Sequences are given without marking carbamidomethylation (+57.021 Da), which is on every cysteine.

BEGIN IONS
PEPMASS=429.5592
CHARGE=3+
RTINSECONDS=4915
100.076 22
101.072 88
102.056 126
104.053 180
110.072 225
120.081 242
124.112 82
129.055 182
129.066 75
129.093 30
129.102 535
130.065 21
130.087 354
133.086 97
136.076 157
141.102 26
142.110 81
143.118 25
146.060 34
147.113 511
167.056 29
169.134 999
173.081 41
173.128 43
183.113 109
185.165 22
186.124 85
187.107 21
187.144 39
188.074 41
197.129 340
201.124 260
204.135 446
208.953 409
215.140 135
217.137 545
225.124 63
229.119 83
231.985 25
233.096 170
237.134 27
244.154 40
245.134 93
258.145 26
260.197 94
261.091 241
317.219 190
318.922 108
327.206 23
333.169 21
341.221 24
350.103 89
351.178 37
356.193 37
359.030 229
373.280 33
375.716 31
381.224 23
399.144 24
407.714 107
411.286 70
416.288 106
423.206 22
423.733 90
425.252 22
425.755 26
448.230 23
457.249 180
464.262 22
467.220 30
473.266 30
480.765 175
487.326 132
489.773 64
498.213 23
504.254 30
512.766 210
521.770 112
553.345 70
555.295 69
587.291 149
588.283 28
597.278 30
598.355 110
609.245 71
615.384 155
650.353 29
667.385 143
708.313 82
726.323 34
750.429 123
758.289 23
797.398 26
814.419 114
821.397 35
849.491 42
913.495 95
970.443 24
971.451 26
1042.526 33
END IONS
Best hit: LMEVM(+15.99)NHVLGK
Confidence: confident, 99%
Modified residues: oxidation on M5; Chemical formula: C55H95N15O16S2; Intensity explained: 46%; Stretches of unproven order: none
What each peak is: 217.137 a(2), 129.102 y(1)-H2O, 147.113 y(1), 204.135 y(2), 130.087 y(1)-NH3, 110.072 immonium H, 512.766 y(9)-H2O^2+, 317.219 y(3), 457.249 y(8)^2+, 104.053 immonium M, 587.291 y(10)^2+, 667.385 y(6), 102.056 immonium E, 750.429 y(7)-CH4SO, 814.419 y(7), 521.770 y(9)^2+, 407.714 y(7)^2+, 416.288 y(4), 913.495 y(8), 245.134 b(2), 186.124 y(2)-H2O, 553.345 y(5), 555.295 y(10)-CH4SO^2+, 489.773 y(9)-CH4SO^2+, 849.491 y(8)-CH4SO, 351.178 internal NHV, 1042.526 y(9), 375.716 y(7)-CH4SO^2+, 650.353 y(6)-NH3, 797.398 y(7)-NH3, 971.451 b(8) isotope, 970.443 b(8), 399.144 internal M(+15.99)NH, 498.213 internal VM(+15.99)NH, 464.262 internal NHVL, 425.252 y(8)-CH4SO^2+, 187.107 y(2)-NH3

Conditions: The sample was prepared from Homo sapiens. Sample details: method: Q Exactive, LC-MS/MS. Proteins were proteolysed with trypsin. The technique used to fragment the peptides was HCD.